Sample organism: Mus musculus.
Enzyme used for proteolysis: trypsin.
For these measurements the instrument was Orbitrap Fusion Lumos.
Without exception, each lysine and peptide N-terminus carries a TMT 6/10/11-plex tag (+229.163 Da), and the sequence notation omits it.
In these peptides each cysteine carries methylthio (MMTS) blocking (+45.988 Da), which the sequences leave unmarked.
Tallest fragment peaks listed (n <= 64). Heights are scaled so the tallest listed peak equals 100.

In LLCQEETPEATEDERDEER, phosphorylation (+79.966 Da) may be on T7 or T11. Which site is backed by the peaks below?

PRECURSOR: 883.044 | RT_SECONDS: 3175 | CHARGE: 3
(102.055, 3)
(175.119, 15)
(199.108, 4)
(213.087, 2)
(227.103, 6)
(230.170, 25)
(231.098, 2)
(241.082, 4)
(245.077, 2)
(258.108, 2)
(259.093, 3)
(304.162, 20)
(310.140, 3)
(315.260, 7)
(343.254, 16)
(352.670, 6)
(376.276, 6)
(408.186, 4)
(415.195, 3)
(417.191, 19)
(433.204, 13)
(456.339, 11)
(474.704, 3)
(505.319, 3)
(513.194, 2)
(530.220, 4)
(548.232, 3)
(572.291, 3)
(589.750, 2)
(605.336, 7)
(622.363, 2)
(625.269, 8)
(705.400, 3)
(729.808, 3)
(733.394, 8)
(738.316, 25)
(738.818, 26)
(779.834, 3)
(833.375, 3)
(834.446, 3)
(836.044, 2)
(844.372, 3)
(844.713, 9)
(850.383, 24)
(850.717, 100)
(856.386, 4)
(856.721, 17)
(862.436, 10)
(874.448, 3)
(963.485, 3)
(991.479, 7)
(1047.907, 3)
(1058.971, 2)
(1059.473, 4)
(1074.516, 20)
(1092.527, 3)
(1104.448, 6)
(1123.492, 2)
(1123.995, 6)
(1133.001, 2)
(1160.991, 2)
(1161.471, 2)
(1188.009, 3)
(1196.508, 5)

The evidence from y_9++ at 589.750, y_10++ at 625.269 and y_12++ at 738.316 fits T7 and not T11. The site of modification is T7; the peptide is LLCQEET[Phospho]PEATEDERDEER.

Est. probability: 0.99
Interpreted peaks: 102.055 immonium E | 175.119 y_1+ | 199.108 internal PE-CO | 213.087 internal TE-H2O | 227.103 internal PE | 230.170 cleaved tag | 231.098 internal TE | 241.082 internal EE-H2O | 245.077 internal ED | 258.108 internal QE | 259.093 internal EE | 304.162 y_2+ | 315.260 a_1+ | 343.254 b_1+ | 352.670 y_5++ | 408.186 y_6-H2O++ | 415.195 y_3-H2O+ | 417.191 y_6++ | 433.204 y_3+ | 456.339 b_2+ | 474.704 y_7++ | 530.220 y_4-H2O+ | 548.232 y_4+ | 589.750 y_9++ | 605.336 b_3+ | 625.269 y_10++ | 705.400 a_4+ | 729.808 y_12-NH3++ | 733.394 b_4+ | 738.316 y_12++ | 738.818 y_12++ iso1 | 779.834 y_13-H3PO4++ | 833.375 y_6+ | 834.446 a_5+ | 850.383 precursor-H3PO4+++ | 862.436 b_5+ | 963.485 a_6+ | 991.479 b_6+ | 1058.971 b_16-H3PO4++ | 1059.473 b_16-H3PO4++ iso1 | 1074.516 b_7-H3PO4+ | 1123.492 b_17-H3PO4++ | 1161.471 y_9-NH3+ | 1188.009 b_18-H3PO4++